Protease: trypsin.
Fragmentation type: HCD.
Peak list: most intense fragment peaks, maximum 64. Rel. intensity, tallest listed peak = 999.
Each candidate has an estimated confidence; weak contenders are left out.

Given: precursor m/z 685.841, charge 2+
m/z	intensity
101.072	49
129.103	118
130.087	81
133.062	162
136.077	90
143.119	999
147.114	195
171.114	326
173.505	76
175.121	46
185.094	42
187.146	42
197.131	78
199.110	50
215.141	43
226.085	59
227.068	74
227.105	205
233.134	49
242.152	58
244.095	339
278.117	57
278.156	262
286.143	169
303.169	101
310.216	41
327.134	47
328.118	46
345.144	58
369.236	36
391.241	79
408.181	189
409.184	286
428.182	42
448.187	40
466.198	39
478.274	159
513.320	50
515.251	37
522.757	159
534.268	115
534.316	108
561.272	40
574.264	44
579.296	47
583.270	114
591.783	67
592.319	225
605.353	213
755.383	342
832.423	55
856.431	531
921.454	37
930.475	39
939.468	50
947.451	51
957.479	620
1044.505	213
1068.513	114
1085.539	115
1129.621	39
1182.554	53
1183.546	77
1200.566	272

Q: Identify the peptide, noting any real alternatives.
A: GIDQTTYNSIMK, almost certain, 99%

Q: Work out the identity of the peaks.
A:
  147.114 y1
  278.156 y2
  391.241 y3
  478.274 y4
  592.319 y5
  755.383 y6
  856.431 y7
  957.479 y8
  1085.539 y9
  1200.566 y10
  171.114 b2
  286.143 b3
  515.251 b5
  129.103 y1-H2O
  130.087 y1-NH3
  939.468 y8-H2O
  1068.513 y9-NH3
  534.268 y9-H2O 2+
  1182.554 y10-H2O
  1183.546 y10-NH3
  591.783 y10-H2O 2+
  143.119 a2
  244.095 int DQ
  278.117 int YN
  327.134 int DQT-H2O
  345.144 int DQT
  466.198 int TYNS
  101.072 Imm-Q
  136.077 Imm-Y

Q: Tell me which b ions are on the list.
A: b2, b3 and b5.

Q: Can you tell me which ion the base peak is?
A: What appears at m/z 143.119 is a2, namely the first 2 residues (GI), charge 1+, minus CO.